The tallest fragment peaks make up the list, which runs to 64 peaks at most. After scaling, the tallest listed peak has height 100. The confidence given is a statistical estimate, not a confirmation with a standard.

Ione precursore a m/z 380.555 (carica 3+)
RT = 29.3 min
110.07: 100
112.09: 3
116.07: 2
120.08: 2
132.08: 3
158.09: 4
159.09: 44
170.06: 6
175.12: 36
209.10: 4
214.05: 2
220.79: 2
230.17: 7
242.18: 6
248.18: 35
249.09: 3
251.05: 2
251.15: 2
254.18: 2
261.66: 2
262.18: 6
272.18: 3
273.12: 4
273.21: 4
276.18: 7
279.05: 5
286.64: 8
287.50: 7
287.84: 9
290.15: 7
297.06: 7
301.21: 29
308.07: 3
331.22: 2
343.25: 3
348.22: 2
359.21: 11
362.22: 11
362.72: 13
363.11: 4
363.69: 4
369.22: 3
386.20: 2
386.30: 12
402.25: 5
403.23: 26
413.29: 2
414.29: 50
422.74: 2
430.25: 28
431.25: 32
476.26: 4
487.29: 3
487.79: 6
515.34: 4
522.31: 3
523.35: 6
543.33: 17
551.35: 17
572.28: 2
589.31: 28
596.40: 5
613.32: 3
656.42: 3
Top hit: [TMT6plex]-AIHWLDR
Reliability: confident
Modifications: a TMT 6/10/11-plex tag on the N-terminus
Chemical formula: C50[13C]4H83N14[15N]O12
Calculated monoisotopic mass: 1138.6450 Da
Share of listed intensity explained: 60%
Cleavages seen: 6 of 6
Protein match: Malto-oligosyltrehalose trehalohydrolase (treZ, A0A6P1ZES5)
Location: 251-257
Taxon: Oceanidesulfovibrio marinus
Specificity: one end was not made by the enzyme
Order not fixed by the main ion series: none
Assignments:
H immonium: 110.07
R-NH3 immonium: 112.09
y1-NH3: 158.09
W immonium: 159.09
y1: 175.12
tag ion: 230.17
int. IH: 251.15
y2-NH3: 273.12
a1: 273.21
b3++: 276.18
y4-NH3++: 286.64
y2: 290.15
b1: 301.21
y5++: 363.69
b4++: 369.22
y3-NH3: 386.20
a2: 386.30
y3: 403.23
b2: 414.29
a3: 523.35
b3: 551.35
y4-NH3: 572.28
y4: 589.31

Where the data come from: The specimen is from Oceanidesulfovibrio marinus. Recorded for this sample: run type: fraction series; strain: CS1; material: cells. The digest was prepared with trypsin. For these measurements the instrument was Q Exactive Plus and fragmentation was done by HCD.